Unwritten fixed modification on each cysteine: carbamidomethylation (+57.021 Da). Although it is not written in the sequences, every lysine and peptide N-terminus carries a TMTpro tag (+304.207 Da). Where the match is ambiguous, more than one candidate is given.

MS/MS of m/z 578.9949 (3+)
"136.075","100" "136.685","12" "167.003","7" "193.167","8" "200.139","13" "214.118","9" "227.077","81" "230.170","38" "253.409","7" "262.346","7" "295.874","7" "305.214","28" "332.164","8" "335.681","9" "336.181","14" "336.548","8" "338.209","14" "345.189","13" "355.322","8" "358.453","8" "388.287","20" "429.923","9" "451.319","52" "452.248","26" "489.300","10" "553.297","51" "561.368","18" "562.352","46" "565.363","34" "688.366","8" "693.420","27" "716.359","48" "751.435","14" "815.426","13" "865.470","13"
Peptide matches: {"M[Oxidation]TYVNLQNK": "secure"}
Chemical formula: C64[13C]14H129N15[15N]4O22S
Theoretical neutral mass: 1733.9631 Da
Matched intensity: 53%
Bonds covered: 7 of 8
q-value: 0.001
Interpreted peaks:
ion	m/z
imm. Y	136.075
internal VN	214.118
cleaved tag	305.214
y1+	451.319
b1+	452.248
b2-CH4SO+	489.300
b2+	553.297
y2+	565.363
a3+	688.366
y3+	693.420
b3+	716.359
b4+	815.426
b5-CH4SO+	865.470

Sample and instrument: Enzyme: trypsin. Acquired on Orbitrap Exploris 480. Fragment peaks have been charge-reduced to 1+ wherever their charge could be determined.